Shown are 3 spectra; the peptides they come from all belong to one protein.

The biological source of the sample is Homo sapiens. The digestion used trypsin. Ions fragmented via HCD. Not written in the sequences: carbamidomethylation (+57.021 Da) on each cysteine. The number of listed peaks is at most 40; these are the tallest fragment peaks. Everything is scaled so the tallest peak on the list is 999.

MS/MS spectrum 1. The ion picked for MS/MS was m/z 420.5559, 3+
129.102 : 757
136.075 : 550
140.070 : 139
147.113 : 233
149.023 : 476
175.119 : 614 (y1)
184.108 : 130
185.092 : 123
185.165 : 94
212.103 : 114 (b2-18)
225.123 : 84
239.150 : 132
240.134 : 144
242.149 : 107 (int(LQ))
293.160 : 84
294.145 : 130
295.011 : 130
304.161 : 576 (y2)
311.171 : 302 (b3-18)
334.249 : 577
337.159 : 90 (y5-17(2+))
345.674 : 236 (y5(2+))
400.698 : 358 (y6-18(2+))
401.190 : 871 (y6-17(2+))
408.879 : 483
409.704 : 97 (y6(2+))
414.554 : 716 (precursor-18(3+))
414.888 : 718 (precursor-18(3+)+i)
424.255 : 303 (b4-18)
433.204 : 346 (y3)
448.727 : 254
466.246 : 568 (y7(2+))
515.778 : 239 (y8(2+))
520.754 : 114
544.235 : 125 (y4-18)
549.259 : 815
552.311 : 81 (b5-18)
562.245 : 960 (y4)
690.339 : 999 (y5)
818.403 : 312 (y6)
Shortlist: {"QTVLQKEEER": "99%"}

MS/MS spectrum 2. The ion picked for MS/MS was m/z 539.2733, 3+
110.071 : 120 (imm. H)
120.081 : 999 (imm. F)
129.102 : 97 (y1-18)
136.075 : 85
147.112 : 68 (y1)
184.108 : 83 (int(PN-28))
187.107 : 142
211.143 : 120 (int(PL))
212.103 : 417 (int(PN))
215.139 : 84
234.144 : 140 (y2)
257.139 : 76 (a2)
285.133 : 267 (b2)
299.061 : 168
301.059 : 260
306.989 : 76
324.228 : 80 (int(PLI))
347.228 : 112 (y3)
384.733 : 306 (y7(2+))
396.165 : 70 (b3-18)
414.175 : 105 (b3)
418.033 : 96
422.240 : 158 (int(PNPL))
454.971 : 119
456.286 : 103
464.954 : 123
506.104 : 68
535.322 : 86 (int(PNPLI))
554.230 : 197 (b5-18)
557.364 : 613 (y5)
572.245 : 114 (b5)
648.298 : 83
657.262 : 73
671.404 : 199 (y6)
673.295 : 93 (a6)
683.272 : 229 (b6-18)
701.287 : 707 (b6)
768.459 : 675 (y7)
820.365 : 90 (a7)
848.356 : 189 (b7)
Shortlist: {"HFEGTEFPNPLISK": "99%"}

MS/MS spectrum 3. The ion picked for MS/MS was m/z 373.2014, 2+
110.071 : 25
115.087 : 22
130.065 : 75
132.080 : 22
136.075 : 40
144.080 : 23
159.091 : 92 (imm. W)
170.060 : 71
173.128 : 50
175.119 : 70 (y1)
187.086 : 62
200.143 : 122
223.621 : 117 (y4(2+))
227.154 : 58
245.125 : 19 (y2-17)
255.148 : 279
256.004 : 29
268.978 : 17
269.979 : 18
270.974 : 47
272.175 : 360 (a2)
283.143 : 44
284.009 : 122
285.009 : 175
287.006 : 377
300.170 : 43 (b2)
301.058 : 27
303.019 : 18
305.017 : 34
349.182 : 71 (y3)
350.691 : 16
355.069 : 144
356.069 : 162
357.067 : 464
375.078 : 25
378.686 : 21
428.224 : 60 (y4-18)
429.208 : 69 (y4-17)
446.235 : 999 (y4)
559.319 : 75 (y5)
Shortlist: {"WLPSSR": "95%"}

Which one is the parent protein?
GON-4-like protein (GON4L, Q3T8J9).